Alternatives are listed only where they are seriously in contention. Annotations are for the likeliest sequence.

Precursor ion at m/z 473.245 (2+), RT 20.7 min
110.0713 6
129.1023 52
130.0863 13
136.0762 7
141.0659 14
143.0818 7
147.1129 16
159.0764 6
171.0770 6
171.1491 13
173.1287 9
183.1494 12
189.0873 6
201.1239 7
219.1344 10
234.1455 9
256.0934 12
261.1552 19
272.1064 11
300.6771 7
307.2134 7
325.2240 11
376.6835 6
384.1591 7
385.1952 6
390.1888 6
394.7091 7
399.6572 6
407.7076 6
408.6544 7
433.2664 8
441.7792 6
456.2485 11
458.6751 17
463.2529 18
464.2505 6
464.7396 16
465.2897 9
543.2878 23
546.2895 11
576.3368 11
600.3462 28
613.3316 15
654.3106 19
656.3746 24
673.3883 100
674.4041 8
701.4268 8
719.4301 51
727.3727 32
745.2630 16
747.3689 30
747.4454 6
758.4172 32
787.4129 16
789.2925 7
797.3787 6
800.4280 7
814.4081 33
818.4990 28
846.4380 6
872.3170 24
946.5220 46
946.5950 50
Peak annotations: 110.0713: imm H, 129.1023: y1-H2O+, 130.0863: y1-NH3+, 141.0659: b2-H2O+, 147.1129: y1+, 159.0764: b2+, 272.1064: b3-H2O+, 543.2878: y5+, 656.3746: y6+, 787.4129: y7+
Proposed peptides:
1. GTMLSAHTK: 99%
PTMs: none
Elemental formula: C39H68N12O13S
Calculated monoisotopic mass: 944.4750 Da
Neutral mass: 944.475 Da

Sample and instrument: The sample material stems from Homo sapiens. Recorded for this sample: material: primary tumor tissue (colon); clinical group: gastrointestinal stromal tumor; extract: HLA class I peptides (W6/32 immunoprecipitation). Sample preparation did not include digestion with a protease. Mass spectrometer: Orbitrap Ascend.